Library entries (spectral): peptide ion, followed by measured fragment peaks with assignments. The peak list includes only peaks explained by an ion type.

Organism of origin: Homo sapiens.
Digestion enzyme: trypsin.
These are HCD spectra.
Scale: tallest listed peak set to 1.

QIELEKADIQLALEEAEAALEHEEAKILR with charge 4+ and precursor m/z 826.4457
{"mz": 101.071, "i": 0.21} "a1"
{"mz": 102.055, "i": 0.14} "imm. E"
{"mz": 157.133, "i": 0.13} "internal LA-CO"
{"mz": 175.119, "i": 0.16} "y1"
{"mz": 185.128, "i": 0.16} "internal LA"
{"mz": 214.155, "i": 0.64} "a2"
{"mz": 215.139, "i": 0.12} "internal IE-CO"
{"mz": 225.123, "i": 0.18} "b2-NH3"
{"mz": 242.149, "i": 0.46} "b2"
{"mz": 243.134, "i": 0.26} "internal IE"
{"mz": 259.092, "i": 0.12} "internal EE"
{"mz": 354.165, "i": 0.17} "b3-NH3"
{"mz": 356.229, "i": 0.13} "y6-H2O^2"
{"mz": 372.175, "i": 0.10} "internal ELE"
{"mz": 467.248, "i": 0.10} "b4-NH3"
{"mz": 498.283, "i": 0.12} "y8^2"
{"mz": 512.272, "i": 0.10} "b9-NH3^2"
{"mz": 575.808, "i": 0.20} "b10-H2O^2"
{"mz": 576.303, "i": 0.24} "b10-NH3^2"
{"mz": 584.813, "i": 0.17} "b10^2"
{"mz": 595.307, "i": 0.15} "b5-H2O"
{"mz": 619.349, "i": 0.13} "y10^2"
{"mz": 632.349, "i": 0.13} "b11-H2O^2"
{"mz": 632.845, "i": 0.23} "b11-NH3^2"
{"mz": 641.355, "i": 0.15} "b11^2"
{"mz": 654.867, "i": 0.23} "y11^2"
{"mz": 667.869, "i": 0.16} "b12-H2O^2"
{"mz": 668.365, "i": 0.20} "b12-NH3^2"
{"mz": 676.873, "i": 0.16} "b12^2"
{"mz": 690.384, "i": 0.30} "y12^2"
{"mz": 754.906, "i": 0.38} "y13^2"
{"mz": 790.424, "i": 0.65} "y14^2"
{"mz": 821.940, "i": 0.22} "parent-H2O^4"
{"mz": 822.189, "i": 0.45} "parent-NH3^4"
{"mz": 822.440, "i": 0.36} "parent-NH3^4 13C"
{"mz": 845.938, "i": 0.12} "y15-H2O^2"
{"mz": 854.945, "i": 0.72} "y15^2"
{"mz": 858.502, "i": 0.13} "y7"
{"mz": 910.456, "i": 0.41} "b8-NH3"
{"mz": 919.466, "i": 1.00} "y16^2"
{"mz": 927.477, "i": 0.10} "b8"
{"mz": 976.008, "i": 0.98} "y17^2"
{"mz": 995.563, "i": 0.19} "y8"
{"mz": 1011.527, "i": 0.76} "y18^2"
{"mz": 1021.204, "i": 0.17} "y27^3"
{"mz": 1023.535, "i": 0.11} "b9-NH3"
{"mz": 1040.559, "i": 0.16} "b9"
{"mz": 1068.068, "i": 0.35} "y19^2"
{"mz": 1124.602, "i": 0.19} "y9"
{"mz": 1151.594, "i": 0.22} "b10-NH3"
{"mz": 1237.688, "i": 0.11} "y10"
Estimated probability: 99%